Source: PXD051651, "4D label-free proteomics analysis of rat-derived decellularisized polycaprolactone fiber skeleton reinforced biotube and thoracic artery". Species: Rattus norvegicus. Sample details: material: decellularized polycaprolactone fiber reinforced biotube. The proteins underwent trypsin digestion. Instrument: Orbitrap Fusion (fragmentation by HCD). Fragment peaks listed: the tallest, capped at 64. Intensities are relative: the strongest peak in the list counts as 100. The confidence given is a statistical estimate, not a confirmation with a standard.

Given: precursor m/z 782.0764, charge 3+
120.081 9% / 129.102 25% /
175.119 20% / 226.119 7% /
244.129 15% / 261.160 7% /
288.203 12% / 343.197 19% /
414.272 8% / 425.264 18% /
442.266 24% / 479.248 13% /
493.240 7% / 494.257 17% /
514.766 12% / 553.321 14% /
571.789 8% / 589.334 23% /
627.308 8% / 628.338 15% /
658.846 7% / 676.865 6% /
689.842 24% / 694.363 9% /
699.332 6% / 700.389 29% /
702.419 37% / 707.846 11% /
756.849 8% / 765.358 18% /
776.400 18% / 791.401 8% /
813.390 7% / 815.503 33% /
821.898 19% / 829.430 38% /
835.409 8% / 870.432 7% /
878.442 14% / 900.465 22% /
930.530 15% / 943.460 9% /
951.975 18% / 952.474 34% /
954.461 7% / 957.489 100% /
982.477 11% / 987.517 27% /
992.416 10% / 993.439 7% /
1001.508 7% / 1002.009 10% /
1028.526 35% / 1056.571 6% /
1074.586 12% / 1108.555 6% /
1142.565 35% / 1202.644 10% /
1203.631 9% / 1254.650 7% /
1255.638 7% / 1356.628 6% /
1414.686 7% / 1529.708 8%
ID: KDVVFLIDGSQNAGAEFQHIR [0.99]
Calculated monoisotopic mass: 2343.1971 Da
Precursor error: +4.4 ppm
Matched intensity: 80%
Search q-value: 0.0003
Measured neutral mass: 2343.207 Da
Residues whose order the peaks leave open: G9-S10
Peak labels:
120.081 9% F immonium / 129.102 25% none /
175.119 20% y1 / 226.119 7% b2-H2O /
244.129 15% b2 / 261.160 7% internal-FL /
288.203 12% y2 / 343.197 19% b3 /
414.272 8% a4 / 425.264 18% y3 /
442.266 24% b4 / 479.248 13% y8²⁺ /
493.240 7% none / 494.257 17% none /
514.766 12% y9²⁺ / 553.321 14% y4 /
571.789 8% y10²⁺ / 589.334 23% b5 /
627.308 8% y11-NH3²⁺ / 628.338 15% none /
658.846 7% b12²⁺ / 676.865 6% none /
689.842 24% none / 694.363 9% b13²⁺ /
699.332 6% y13-NH3²⁺ / 700.389 29% y5 /
702.419 37% b6 / 707.846 11% y13²⁺ /
756.849 8% y14-NH3²⁺ / 765.358 18% y14²⁺ /
776.400 18% prec-NH3³⁺ / 791.401 8% none /
813.390 7% y15-NH3²⁺ / 815.503 33% b7 /
821.898 19% y15²⁺ / 829.430 38% y6 /
835.409 8% none / 870.432 7% none /
878.442 14% y16²⁺ / 900.465 22% y7 /
930.530 15% b8 / 943.460 9% y17-NH3²⁺ /
951.975 18% y17²⁺ / 952.474 34% y17²⁺ 13C /
954.461 7% none / 957.489 100% y8 /
982.477 11% none / 987.517 27% none /
992.416 10% none / 993.439 7% none /
1001.508 7% y18²⁺ / 1002.009 10% y18²⁺ 13C /
1028.526 35% y9 / 1056.571 6% b10-H2O /
1074.586 12% b10 / 1108.555 6% y20²⁺ /
1142.565 35% y10 / 1202.644 10% b11 /
1203.631 9% none / 1254.650 7% none /
1255.638 7% none / 1356.628 6% none /
1414.686 7% y13 / 1529.708 8% y14